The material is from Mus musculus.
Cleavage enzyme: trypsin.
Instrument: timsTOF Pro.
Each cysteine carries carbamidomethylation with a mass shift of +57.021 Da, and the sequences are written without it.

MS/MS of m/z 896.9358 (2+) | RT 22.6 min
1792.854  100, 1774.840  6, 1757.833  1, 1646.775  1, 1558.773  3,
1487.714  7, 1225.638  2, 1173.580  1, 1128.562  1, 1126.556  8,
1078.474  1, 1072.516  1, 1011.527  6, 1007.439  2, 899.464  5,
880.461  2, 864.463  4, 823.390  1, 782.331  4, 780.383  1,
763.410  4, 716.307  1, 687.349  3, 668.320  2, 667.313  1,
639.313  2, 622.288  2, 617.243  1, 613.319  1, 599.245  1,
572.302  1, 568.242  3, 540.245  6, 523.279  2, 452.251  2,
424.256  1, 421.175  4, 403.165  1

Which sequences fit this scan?
FSADFVDFTSQCLKK
Match probability: 0.99

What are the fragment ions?
403.165 [b4-H2O], 421.175 [b4], 540.245 [a5], 568.242 [b5], 613.319 [y10(2+)], 639.313 [a6], 667.313 [b6], 763.410 [y6], 782.331 [b7], 823.390 [y14(2+)], 864.463 [y7], 1011.527 [y8], 1126.556 [y9], 1225.638 [y10], 1487.714 [y12], 1558.773 [y13], 1646.775 [b14], 1792.854 [precursor]

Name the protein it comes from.
Dual specificity mitogen-activated protein kinase kinase 6 (Map2k6, P70236), residues 283 to 297.

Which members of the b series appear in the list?
b4, b5, b6, b7 and b14.